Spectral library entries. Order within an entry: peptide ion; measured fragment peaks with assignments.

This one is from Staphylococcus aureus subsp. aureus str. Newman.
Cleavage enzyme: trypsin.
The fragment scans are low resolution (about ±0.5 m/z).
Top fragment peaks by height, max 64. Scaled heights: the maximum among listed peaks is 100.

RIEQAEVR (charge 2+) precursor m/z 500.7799
1) 727.46|100.0 [b6]
2) 274.16|60.7 [y2]
3) 492.42|58.3
4) 491.60|39.2 [precursor-H2O++]
5) 483.41|30.5
6) 482.36|26.3
7) 484.33|24.4
8) 465.40|23.0
9) 728.47|19.9 [b6 13C]
10) 175.10|16.2 [y1]
11) 581.42|11.2 [b5-NH3]
12) 699.49|10.8 [a6]
13) 826.58|10.0 [b7]
14) 598.43|9.5 [b5]
15) 844.59|9.2 [y7]
16) 459.53|8.6
17) 710.45|7.6 [b6-NH3]
18) 457.34|7.6 [y4-NH3]
19) 602.35|7.5 [y5]
20) 577.56|7.2
21) 271.25|6.0
22) 399.27|6.0 [b3]
23) 327.24|5.5
24) 214.05|5.4
25) 800.58|5.2
26) 827.64|5.2 [b7 13C]
27) 636.31|4.8
28) 257.19|4.6 [y2-NH3]
29) 275.18|4.4
30) 326.29|4.3
31) 711.45|4.2 [b6-NH3 13C]
32) 700.58|3.8
33) 582.51|3.7 [b5-NH3 13C]
34) 272.11|3.6
35) 718.50|3.6
36) 299.27|3.5
37) 731.55|3.5 [y6]
38) 576.74|3.4
39) 359.94|3.3
40) 345.35|3.3
41) 240.22|3.2
42) 854.55|3.1
43) 941.66|3.1
44) 780.48|3.1
45) 781.54|3.0
46) 158.14|2.6 [y1-NH3]
47) 667.66|2.2
48) 845.67|2.2 [y7 13C]
49) 789.14|2.2
50) 239.09|2.2
51) 887.56|2.0
52) 862.55|1.9
53) 942.70|1.8
54) 234.20|1.7
55) 212.09|1.7
56) 211.20|1.6
57) 215.11|1.6
58) 185.14|1.6
59) 156.10|1.5
60) 157.14|1.5
61) 241.28|1.4
62) 201.07|1.3
63) 228.16|1.3
64) 209.20|1.3
Posterior probability: 0.99

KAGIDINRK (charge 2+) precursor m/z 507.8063
1) 443.89|100.0 [y8++]
2) 499.02|81.5 [precursor-H2O++]
3) 886.59|34.4 [y8]
4) 434.98|21.9 [b8++ or y8-H2O++]
5) 815.60|20.5 [y7]
6) 530.40|20.0 [y4]
7) 645.48|18.9 [y5]
8) 485.36|14.8 [b5]
9) 490.57|14.5
10) 758.50|9.9 [y6]
11) 408.31|9.0 [y7++]
12) 887.59|6.5 [y8 13C]
13) 816.57|5.6 [y7 13C]
14) 499.91|5.5
15) 788.61|5.0
16) 647.42|4.9
17) 489.60|4.8
18) 868.56|4.4
19) 417.40|4.2 [y3]
20) 687.48|4.1
21) 402.31|4.0
22) 646.52|3.6 [y5 13C]
23) 869.58|3.4
24) 648.14|3.2
25) 370.29|3.2 [b4]
26) 435.92|3.1
27) 797.50|2.9 [y7-H2O]
28) 789.61|2.9
29) 531.43|2.6 [y4 13C]
30) 814.79|2.4
31) 759.53|2.4 [y6 13C]
32) 426.28|2.3
33) 200.12|2.1 [b2]
34) 659.64|2.1
35) 560.34|2.1
36) 598.43|2.1 [b6]
37) 342.50|1.8
38) 325.32|1.7
39) 688.66|1.5
40) 628.42|1.5
41) 896.56|1.5
42) 622.98|1.5
43) 209.16|1.4
44) 353.30|1.3 [b4-NH3]
45) 343.38|1.3
46) 303.30|1.2 [y2]
47) 553.38|1.2
48) 867.55|1.1
49) 183.18|1.1 [b2-NH3]
Posterior probability: 0.99